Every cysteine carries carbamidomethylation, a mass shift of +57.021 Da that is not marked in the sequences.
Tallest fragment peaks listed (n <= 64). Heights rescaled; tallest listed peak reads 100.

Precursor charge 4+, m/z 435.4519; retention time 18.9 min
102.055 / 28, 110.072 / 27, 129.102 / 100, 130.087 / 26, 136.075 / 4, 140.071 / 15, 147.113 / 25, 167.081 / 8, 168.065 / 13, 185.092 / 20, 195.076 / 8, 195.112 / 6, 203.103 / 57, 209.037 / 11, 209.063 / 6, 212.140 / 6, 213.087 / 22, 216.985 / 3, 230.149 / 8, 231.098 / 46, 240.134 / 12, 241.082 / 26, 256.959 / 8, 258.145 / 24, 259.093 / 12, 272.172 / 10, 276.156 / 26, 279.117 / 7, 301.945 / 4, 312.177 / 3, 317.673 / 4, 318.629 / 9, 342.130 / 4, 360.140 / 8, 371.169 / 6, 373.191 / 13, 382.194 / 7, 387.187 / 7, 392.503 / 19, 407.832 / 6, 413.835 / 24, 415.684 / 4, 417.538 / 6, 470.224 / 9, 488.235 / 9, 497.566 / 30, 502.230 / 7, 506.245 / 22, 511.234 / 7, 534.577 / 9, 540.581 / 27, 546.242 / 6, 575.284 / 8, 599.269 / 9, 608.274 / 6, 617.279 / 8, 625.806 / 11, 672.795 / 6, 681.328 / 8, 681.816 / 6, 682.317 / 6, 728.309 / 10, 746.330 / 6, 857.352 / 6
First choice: TEEETKEEEKTEEK
Probability: 0.99
Modified residues: none; Calculated monoisotopic mass: 1737.7792 Da; Error: -0.4 ppm; Neutral mass: 1737.778 Da; Residues the ladder does not order: T1-E2
Peaks accounted for:
102.06: imm E
129.10: y1-H2O
130.09: y1-NH3
147.11: y1
203.10: y3^2+
212.14: TK-H2O internal
213.09: b2-H2O
230.15: TK internal
231.10: b2
241.08: EE-H2O internal
258.15: y2-H2O
259.09: EE internal
276.16: y2
317.67: y5^2+
342.13: b3-H2O
360.14: b3
373.19: y6-H2O^2+
382.19: y6^2+
387.19: y3-H2O
417.54: y10^3+
488.24: y4-H2O
502.23: y8-H2O^2+
506.25: y4
511.23: y8^2+
575.28: y9^2+
608.27: b10-H2O^2+
617.28: b10^2+
625.81: y10^2+
681.33: y11-H2O^2+
681.82: y11-NH3^2+
682.32: y11-NH3^2+ M+1
746.33: y12-NH3^2+

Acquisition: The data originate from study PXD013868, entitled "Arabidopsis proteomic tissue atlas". The specimen is from Arabidopsis thaliana. Atlas of the proteome and phosphoproteome of 30 tissues of Arabidopsis thaliana Col-0, with protein complex profiling by size-exclusion chromatography in leaf, flower and root, and a seed protein chase experiment with cycloheximide or MG132 over 8 to 24 h. Each sample was deeply fractionated offline, so runs are fractions of samples. The sample: strain: Columbia-0; genotype: wild type. Digest: trypsin. The fragmentation method was HCD, and the measurements were made on Q Exactive HF.